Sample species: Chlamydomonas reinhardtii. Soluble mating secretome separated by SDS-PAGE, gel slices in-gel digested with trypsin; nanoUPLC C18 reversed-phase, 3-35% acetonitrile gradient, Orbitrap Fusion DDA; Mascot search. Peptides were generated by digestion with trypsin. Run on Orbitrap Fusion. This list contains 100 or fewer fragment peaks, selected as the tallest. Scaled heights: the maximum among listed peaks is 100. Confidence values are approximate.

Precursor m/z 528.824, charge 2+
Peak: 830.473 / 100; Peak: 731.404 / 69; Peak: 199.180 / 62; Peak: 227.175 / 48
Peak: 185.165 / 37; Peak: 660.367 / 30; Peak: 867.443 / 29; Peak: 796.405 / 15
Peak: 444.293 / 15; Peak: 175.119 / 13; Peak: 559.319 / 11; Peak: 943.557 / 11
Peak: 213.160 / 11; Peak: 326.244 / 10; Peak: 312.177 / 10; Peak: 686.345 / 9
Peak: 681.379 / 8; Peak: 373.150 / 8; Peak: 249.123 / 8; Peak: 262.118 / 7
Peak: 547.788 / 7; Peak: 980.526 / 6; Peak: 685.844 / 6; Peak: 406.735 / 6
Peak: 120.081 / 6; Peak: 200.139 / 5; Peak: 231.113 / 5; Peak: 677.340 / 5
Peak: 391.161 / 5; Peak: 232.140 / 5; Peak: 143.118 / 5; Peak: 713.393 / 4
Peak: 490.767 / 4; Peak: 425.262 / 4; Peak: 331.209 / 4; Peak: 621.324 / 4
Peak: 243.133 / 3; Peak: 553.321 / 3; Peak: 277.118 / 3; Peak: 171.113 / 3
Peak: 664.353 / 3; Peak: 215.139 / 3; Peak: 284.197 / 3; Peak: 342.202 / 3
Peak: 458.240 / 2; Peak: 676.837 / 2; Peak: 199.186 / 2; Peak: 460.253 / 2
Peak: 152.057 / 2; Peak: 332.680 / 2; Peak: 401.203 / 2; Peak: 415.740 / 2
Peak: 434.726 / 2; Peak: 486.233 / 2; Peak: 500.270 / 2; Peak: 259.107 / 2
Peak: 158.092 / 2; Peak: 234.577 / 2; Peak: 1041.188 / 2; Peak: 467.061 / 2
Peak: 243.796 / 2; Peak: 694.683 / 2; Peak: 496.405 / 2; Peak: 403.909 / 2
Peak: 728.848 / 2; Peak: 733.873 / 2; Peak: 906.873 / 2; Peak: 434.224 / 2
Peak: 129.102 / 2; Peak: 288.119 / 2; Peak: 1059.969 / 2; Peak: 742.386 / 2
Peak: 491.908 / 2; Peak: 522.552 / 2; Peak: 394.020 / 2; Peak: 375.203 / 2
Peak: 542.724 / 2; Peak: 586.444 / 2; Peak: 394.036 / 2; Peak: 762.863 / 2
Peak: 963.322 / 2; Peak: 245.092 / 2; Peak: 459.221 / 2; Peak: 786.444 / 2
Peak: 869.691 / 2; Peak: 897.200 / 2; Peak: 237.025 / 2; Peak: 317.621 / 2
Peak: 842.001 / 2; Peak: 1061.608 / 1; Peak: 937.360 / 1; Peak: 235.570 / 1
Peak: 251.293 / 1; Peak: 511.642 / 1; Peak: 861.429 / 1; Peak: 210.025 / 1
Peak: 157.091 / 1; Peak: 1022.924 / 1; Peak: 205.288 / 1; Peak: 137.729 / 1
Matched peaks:
mz,ion
175.12,y1 +R
232.14,y2 +G
331.21,y3 +V
444.29,y4 +L
559.32,y5 +D
660.37,y6 +T
731.40,y7 +A
830.47,y8 +V
415.74,y8 2+
943.56,y9 +L
227.18,b2 +IL
326.24,b3 +V
158.09,y1-NH3
713.39,y7-H2O
406.74,y8-H2O 2+
199.18,a2
143.12,internal VA-CO
171.11,internal VA
185.17,internal LV-CO
213.16,internal LV
284.20,internal LVA
288.12,internal ATD
401.20,internal ATDL
ID: ILVATDLVGR [99%]
Modified residues: none; Theoretical neutral mass: 1055.6339 Da; Bond coverage: 9 of 9; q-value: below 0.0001; Source protein: RNA helicase (CHLRE_17g719000v5, A8JIJ1); Organism: Chlamydomonas reinhardtii; Observed mass: 1055.633 Da; Residues whose order the peaks leave open: none